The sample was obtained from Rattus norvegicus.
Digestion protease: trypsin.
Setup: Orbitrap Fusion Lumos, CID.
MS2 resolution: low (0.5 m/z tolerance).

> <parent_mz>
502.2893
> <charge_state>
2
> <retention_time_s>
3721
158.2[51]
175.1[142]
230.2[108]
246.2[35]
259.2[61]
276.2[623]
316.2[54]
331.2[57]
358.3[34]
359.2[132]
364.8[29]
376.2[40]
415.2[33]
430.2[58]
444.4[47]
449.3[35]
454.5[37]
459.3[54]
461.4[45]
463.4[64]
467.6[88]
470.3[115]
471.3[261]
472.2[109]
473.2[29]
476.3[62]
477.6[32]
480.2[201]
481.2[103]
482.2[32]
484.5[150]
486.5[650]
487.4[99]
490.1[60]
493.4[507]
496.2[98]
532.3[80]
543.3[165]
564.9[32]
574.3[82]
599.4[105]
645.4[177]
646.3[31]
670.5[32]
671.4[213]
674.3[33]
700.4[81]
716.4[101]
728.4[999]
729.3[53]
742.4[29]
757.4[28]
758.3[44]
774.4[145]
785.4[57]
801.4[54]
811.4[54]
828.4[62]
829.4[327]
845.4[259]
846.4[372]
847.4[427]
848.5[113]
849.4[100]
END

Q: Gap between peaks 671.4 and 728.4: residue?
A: The two peaks differ by 57.0; this matches glycine (G), residue mass 57.0.

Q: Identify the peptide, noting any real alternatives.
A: (+229.16)-ELAQGTR, 98%

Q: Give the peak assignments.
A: y1 175.1 | y2-NH3 259.2 | y2 276.2 | y3-NH3 316.2 | a1 331.2 | b1 359.2 | a2 444.4 | y4 461.4 | precursor-H2O^2 493.4 | y5 532.3 | b3 543.3 | y6 645.4 | y6 iso1 646.3 | b4 671.4 | a5 700.4 | b5 728.4 | b5 iso1 729.3 | a6 801.4 | b6-H2O 811.4 | b6 829.4

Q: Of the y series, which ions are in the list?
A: y1, y2, y4, y5 and y6.

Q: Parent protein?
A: Epiplakin 1 (Eppk1, A0A8I6AHY5), residues 2722 to 2728.